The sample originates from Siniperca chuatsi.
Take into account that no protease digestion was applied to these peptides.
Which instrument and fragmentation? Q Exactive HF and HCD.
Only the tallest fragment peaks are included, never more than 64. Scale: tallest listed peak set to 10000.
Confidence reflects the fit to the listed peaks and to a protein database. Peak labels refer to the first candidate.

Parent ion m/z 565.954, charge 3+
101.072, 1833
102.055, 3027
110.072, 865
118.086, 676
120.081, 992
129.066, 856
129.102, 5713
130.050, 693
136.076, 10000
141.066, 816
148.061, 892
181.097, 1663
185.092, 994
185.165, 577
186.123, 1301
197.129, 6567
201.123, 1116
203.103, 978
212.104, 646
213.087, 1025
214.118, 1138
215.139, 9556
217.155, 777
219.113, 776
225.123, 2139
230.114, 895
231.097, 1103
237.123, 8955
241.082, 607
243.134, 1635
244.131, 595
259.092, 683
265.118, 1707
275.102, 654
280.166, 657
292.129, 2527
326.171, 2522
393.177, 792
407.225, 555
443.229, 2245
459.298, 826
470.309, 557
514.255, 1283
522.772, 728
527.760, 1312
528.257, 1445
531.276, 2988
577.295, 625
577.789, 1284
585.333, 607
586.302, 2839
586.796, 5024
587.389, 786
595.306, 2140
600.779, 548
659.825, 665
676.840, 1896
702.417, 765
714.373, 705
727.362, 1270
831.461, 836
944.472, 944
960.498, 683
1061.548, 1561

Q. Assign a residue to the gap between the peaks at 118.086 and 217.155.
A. The peaks are 99.069 apart, matching valine (V) with residue mass 99.068.

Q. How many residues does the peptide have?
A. 14 amino acid residues.

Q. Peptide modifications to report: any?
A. No.

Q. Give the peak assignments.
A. 118.086 -> y1 | 217.155 -> y2 | 459.298 -> y4 | 587.389 -> y5 | 702.417 -> y6 | 831.461 -> y7 | 960.498 -> y8 | 1061.548 -> y9 | 531.276 -> y9++ | 595.306 -> y10++ | 676.840 -> y11++ | 727.362 -> y12++ | 243.134 -> b2 | 407.225 -> y7-H2O++ | 522.772 -> y9-NH3++ | 586.302 -> y10-H2O++ | 586.796 -> y10-NH3++ | 225.123 -> b2-H2O | 326.171 -> b3-H2O | 102.055 -> a1 | 215.139 -> a2 | 186.123 -> int. NV-CO | 203.103 -> int. TE-CO | 212.104 -> int. QT-H2O | 213.087 -> int. TE-H2O | 214.118 -> int. NV | 230.114 -> int. QT | 231.097 -> int. TE | 237.123 -> int. TY-CO | 241.082 -> int. EE-H2O | 244.131 -> int. DK | 259.092 -> int. EE | 265.118 -> int. TY | 292.129 -> int. YQ | 393.177 -> int. TYQ | 470.309 -> int. KKNV | 101.072 -> Imm-Q | 136.076 -> Imm-Y

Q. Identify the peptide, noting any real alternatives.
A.
  ELTYQTEEDKKNVV | high, 99%

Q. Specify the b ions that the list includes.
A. b2.

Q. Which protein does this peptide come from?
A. Fast skeletal muscle myosin heavy chain isoform 2 (G0YU49), residues 1852 to 1865 (not unique: other genes encoding it, 3).

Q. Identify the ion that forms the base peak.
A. The signal at m/z 136.076 corresponds to Imm-Y, namely the immonium ion of tyrosine.

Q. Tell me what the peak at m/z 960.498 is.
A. That's y8 at m/z 960.498, in other words the last 8 residues (EEDKKNVV), charge 1+.